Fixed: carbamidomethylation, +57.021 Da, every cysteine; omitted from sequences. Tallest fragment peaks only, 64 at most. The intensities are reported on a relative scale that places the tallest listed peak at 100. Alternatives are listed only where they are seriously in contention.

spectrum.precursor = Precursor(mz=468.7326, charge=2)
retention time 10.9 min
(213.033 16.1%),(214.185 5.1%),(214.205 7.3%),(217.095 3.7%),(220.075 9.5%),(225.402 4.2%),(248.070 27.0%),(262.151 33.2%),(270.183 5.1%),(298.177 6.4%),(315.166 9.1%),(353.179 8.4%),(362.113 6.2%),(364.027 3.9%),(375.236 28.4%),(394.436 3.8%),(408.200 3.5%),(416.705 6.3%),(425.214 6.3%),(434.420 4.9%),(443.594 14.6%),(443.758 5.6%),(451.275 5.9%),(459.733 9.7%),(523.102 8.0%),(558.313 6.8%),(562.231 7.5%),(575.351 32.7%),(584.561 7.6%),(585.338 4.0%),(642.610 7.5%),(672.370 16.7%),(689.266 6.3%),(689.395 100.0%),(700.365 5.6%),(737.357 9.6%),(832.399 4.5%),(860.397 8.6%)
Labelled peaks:
689.395 y5+
262.151 y2+
575.351 y4+
375.236 y3+
248.070 b2+
672.370 y5-NH3+
220.075 a2+
315.166 internal NK(lac)
562.231 b4+
425.214 y6++
416.705 y6-NH3++
362.113 b3+
832.399 y6-NH3+
ID: SCNK(lac)LSR
Conf.: fairly confident
Calculated mass: 935.4495 Da
Mass error: +1.3 ppm
Matched intensity: 63%
Bonds covered: 5 of 6
Taxon: Homo sapiens
Measured neutral mass: 935.451 Da
Order not fixed by the main ion series: S6-R7

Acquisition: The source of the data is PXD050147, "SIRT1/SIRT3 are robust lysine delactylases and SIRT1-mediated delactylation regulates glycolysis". The sample was sourced from Homo sapiens. Sample conditions: strain: HepG2; material: cells; health: hepatoblastoma; genotype: wild type; extract: lysine lactylation peptide enrichment (pan anti-Kla). Proteolysis was carried out with trypsin. Fragmentation: HCD; instrument: Q Exactive HF.